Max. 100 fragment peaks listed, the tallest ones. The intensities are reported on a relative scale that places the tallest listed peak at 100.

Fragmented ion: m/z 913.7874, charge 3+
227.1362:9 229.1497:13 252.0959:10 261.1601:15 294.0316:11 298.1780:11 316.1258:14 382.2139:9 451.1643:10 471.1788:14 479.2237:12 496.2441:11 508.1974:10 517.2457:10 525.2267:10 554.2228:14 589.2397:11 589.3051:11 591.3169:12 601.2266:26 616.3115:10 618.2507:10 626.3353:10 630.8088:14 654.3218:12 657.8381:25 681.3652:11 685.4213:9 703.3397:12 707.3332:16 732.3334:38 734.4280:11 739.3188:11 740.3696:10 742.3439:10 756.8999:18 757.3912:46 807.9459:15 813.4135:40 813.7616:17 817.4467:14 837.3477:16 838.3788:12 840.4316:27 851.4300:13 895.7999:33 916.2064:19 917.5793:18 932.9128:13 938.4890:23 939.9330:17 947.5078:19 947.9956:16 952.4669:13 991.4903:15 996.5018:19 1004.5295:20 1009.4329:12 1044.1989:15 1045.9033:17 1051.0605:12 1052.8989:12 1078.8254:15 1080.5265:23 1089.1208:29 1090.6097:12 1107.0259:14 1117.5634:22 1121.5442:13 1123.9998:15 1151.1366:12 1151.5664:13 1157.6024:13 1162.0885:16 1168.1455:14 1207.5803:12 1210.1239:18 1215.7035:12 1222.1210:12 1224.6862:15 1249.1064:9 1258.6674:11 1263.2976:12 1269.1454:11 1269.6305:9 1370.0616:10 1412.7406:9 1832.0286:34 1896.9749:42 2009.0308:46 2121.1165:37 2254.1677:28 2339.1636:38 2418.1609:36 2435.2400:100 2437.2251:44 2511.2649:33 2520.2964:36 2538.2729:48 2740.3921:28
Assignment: SDTPSMLNPANVPTHLLLMC[Carbamidomethyl]C[Carbamidomethyl]VLR 90%
Modified residues: carbamidomethylation on C20 and carbamidomethylation on C21
Molecular formula: C116H195N33O35S4
Precursor error: +1.0 ppm
Cleavages seen: 10 of 23
From protein: Constitutive coactivator of PPAR-gamma-like protein 2 (Fam120c, Q8C3F2)
Residues: 743-766
Peak labels: 589.3051: y9++; 601.2266: b6-H2O; 657.8381: y10++; 707.3332: y5; 732.3334: b7; 756.8999: y12++; 838.3788: y6; 938.4890: y16-H2O++; 947.5078: y16++; 1004.5295: y17++; 1117.5634: y19-H2O++; 1210.1239: y21-NH3++; 1269.1454: y22++; 2121.1165: y18; 2339.1636: y20; 2520.2964: y22-NH3

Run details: The origin of the sample is Mus musculus. Conditions of this sample: material: sperm from caudal epididymis; time: 8 weeks old; multiplexed genotypes: Tmem232 knockout and wild type. The protein sample was treated with trypsin for digestion. The spectra were recorded on timsTOF Pro. Peaks come from MaxQuant's processed lists, in which most multiply charged fragments are given as 1+.